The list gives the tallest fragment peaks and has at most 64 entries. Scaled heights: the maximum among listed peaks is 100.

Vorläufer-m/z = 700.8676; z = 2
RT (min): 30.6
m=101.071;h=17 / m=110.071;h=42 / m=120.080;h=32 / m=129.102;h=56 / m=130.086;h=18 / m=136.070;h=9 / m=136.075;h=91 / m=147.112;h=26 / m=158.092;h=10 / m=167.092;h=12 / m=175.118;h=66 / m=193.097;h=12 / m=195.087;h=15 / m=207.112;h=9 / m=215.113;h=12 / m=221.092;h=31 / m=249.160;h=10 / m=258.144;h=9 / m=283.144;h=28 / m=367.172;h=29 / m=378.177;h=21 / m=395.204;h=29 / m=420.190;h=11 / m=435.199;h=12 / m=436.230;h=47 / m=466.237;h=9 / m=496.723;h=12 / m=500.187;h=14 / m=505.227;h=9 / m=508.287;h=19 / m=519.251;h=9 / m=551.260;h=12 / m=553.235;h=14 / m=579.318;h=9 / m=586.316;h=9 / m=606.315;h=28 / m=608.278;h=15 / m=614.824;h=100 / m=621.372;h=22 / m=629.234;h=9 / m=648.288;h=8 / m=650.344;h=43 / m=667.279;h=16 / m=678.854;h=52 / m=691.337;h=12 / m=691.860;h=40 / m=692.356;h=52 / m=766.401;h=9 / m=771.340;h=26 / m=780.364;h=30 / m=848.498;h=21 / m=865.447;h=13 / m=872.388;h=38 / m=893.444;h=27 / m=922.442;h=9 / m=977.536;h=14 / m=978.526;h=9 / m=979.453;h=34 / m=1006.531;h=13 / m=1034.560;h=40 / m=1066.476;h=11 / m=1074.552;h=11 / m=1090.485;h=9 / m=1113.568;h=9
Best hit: TAH(+57.02)GENLLLGYR (75%)
Neutral mass: 1399.721 Da
Peak labels: y_1 +R at 175.12 | y_3 +GY at 395.20 | y_4 +L at 508.29 | y_5 +L at 621.37 | y_7 +NL at 848.50 | y_8 +E at 977.54 | y_9 +G at 1034.56 | y_10 2+ +H(+57.02) at 614.82 | y_11 2+ +A at 650.34 | b_3 +TAH(+57.02) at 367.17 | b_5 +GE at 553.24 | b_6 +N at 667.28 | b_7 +L at 780.36 | b_8 +L at 893.44 | b_9 +L at 1006.53 | y_1-NH3 at 158.09 | y_3-NH3 at 378.18 | y_10-NH3 2+ at 606.32 | a_8 at 865.45 | parent-H2O 2+ at 691.86 | parent-NH3 2+ at 692.36 | internal GY-CO at 193.10 | internal GY at 221.09 | imm H at 110.07 | imm Y at 136.08

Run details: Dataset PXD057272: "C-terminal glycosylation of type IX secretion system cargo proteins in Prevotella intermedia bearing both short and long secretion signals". The sample was taken from Prevotella intermedia ATCC 25611 = DSM 20706. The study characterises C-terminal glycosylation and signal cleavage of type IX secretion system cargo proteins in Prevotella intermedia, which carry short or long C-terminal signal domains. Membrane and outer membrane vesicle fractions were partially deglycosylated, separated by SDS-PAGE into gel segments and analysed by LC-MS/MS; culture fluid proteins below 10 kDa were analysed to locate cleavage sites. The sample: strain: ATCC 25611; medium: brain-heart infusion and tryptic soy broth with hemin, vitamin K and cysteine; time: 24 h growth. The proteins underwent trypsin digestion. MS/MS acquired on Orbitrap Fusion Lumos.